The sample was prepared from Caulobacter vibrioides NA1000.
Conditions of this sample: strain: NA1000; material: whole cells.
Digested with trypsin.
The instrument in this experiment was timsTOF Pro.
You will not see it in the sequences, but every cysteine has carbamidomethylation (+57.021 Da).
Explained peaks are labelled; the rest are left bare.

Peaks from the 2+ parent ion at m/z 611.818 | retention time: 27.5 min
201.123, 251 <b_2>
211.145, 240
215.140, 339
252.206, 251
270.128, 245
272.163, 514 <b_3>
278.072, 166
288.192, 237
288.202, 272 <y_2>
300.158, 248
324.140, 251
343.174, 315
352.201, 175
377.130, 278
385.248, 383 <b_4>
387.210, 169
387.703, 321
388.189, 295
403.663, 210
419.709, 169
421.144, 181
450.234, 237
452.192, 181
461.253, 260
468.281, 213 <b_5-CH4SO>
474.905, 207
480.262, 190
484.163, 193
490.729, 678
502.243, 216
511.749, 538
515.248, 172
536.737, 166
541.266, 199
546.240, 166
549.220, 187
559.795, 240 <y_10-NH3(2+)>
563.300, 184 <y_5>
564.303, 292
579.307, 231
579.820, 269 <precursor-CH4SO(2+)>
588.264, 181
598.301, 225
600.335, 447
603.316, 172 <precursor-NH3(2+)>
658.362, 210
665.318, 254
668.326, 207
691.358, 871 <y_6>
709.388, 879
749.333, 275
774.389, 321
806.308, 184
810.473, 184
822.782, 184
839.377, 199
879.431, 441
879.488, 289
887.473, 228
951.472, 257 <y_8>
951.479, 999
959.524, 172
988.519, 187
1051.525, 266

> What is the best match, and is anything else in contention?
SLALM(+15.99)QM(+15.99)GAIR
Probability: 99%

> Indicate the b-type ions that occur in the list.
b2, b3 and b4.

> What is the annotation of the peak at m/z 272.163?
For m/z 272.163, the assignment is b_3: the first 3 residues (SLA), charge 1+.